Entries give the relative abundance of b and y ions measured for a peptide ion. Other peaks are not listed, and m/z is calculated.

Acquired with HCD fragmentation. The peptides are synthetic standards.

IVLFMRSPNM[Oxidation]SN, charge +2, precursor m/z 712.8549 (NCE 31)
(133.061, 108) <y1>, (213.160, 1000) <b2>, (220.093, 141) <y2>, (326.244, 302) <b3>, (367.128, 54) <y3>
(473.312, 42) <b4>, (481.171, 23) <y4>, (529.794, 16) <b9++>, (550.237, 15) <y9++>, (578.224, 96) <y5>
(603.312, 29) <b10++>, (606.779, 57) <y10++>, (665.256, 91) <y6>, (760.454, 163) <b6>, (821.357, 215) <y7>
(847.486, 108) <b7>, (952.398, 322) <y8>, (1058.582, 86) <b9>, (1099.466, 444) <y9>, (1205.617, 48) <b10>
(1212.550, 561) <y10>, (1311.618, 36) <y11>

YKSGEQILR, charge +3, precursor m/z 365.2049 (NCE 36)
(175.119, 1000) <y1>, (283.134, 52) <b5++>, (288.203, 977) <y2>, (292.166, 95) <b2>, (379.198, 20) <b3>
(401.287, 432) <y3>, (529.346, 123) <y4>, (715.410, 22) <y6>, (802.442, 115) <y7>

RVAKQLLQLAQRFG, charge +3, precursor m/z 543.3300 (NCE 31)
(223.108, 68) <y2>, (292.187, 77) <b5++>, (327.214, 132) <b3>, (348.729, 424) <b6++>, (379.209, 90) <y3>
(405.271, 211) <b7++>, (410.227, 53) <y7++>, (455.309, 253) <b4>, (469.301, 328) <b8++>, (507.267, 291) <y4>
(525.843, 145) <b9++>, (578.305, 826) <y5>, (583.367, 182) <b5>, (587.341, 165) <y10++>, (691.389, 909) <y6>
(696.452, 167) <b6>, (809.536, 113) <b7>, (819.447, 1000) <y7>, (932.531, 260) <y8>

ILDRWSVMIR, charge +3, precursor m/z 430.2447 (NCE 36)
(175.119, 987) <y1>, (288.203, 91) <y2>, (419.243, 290) <y3>, (474.266, 749) <y7++>, (518.312, 193) <y4>
(531.779, 482) <y8++>, (588.321, 1000) <y9++>, (605.344, 426) <y5>, (791.423, 437) <y6>

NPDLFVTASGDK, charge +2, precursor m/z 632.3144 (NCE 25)
(147.113, 80) <y1>, (212.103, 73) <b2>, (262.140, 20) <y2>, (319.161, 57) <y3>, (327.130, 270) <b3>
(406.193, 112) <y4>, (440.214, 413) <b4>, (477.230, 133) <y5>, (526.767, 160) <y10++>, (578.278, 375) <y6>
(587.282, 203) <b5>, (677.346, 584) <y7>, (686.351, 105) <b6>, (787.398, 38) <b7>, (824.415, 1000) <y8>
(937.499, 183) <y9>, (1052.526, 114) <y10>